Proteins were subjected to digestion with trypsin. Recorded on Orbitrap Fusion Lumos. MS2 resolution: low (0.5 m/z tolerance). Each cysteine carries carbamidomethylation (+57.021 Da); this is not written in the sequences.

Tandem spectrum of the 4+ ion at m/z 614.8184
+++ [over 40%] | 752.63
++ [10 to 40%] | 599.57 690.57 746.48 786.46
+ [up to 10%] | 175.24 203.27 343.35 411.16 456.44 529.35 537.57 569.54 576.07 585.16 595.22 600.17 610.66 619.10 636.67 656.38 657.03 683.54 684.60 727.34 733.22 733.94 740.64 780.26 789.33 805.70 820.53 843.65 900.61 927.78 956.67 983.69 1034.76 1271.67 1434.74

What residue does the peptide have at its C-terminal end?
R, that is, arginine.

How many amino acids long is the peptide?
Number of residues: 22.

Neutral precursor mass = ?
By the relation M = (m/z − 1.00728) × 4, M is 2455.244 Da.

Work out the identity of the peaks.
b(2) at 203.27; y(3) at 343.35; y(4) at 456.44; y(5) at 569.54; y(10)^2 at 585.16; prec-18^4 at 610.66; y(16)^3 at 619.10; y(6) at 683.54; y(6) iso1 at 684.60; y(19)^3 at 733.22; y(20)-18^3 or y(20)-17^3 at 746.48; y(7) at 820.53; y(16)^2 at 927.78; y(8) at 983.69; y(18)^2 at 1034.76; b(12)-17 at 1271.67

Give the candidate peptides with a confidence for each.
TTGETLEDRLTANAYHNILPAR
Assignment confidence: 99%

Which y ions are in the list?
y3, y4, y5, y6, y7, y8, y10, y16, y18 and y19.

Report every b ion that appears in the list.
b2.

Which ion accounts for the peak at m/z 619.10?
m/z: 619.10 | Ion: y(16)^3 | Description: the last 16 residues (EDRLTANAYHNILPAR), charge 3+